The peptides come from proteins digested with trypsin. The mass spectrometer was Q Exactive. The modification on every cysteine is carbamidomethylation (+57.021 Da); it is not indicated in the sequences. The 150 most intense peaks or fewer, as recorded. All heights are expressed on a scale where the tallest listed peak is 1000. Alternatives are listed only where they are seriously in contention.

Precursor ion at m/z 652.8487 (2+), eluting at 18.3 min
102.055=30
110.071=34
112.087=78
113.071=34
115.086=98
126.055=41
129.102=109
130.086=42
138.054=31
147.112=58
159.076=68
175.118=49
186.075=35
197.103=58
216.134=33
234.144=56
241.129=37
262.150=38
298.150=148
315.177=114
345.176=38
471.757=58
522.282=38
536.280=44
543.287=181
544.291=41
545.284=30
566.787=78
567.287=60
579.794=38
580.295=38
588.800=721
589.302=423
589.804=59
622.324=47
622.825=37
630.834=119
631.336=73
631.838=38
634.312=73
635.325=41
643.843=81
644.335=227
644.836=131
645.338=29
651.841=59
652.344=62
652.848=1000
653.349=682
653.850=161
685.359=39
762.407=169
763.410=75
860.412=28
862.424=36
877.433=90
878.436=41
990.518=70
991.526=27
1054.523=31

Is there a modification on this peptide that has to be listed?
No reportable modification.

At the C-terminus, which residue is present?
K (lysine).

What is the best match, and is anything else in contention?
* TGRIDAATRESK (very strong)

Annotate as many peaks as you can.
102.06 (imm(E)) | 112.09 (imm(R-NH3)) | 129.10 (y1-H2O) | 130.09 (y1-NH3) | 147.11 (y1) | 159.08 (b2) | 216.13 (y2-H2O) | 234.14 (y2) | 298.15 (b3-NH3) | 315.18 (b3) | 345.18 (y3-H2O) | 471.76 (b9^2) | 536.28 (b10^2) | 543.29 (b5) | 544.29 (b5+i) | 579.79 (b11^2) | 580.30 (b11^2+i) | 643.84 (prec-H2O^2) | 644.34 (prec-NH3^2) | 644.84 (prec-NH3^2+i) | 645.34 (prec-NH3^2+2i) | 652.85 (prec^2) | 653.35 (prec^2+i) | 653.85 (prec^2+2i) | 685.36 (b7) | 762.41 (y7) | 763.41 (y7+i) | 860.41 (y8-NH3) | 877.43 (y8) | 878.44 (y8+i) | 990.52 (y9) | 991.53 (y9+i) | 1054.52 (b10-NH3)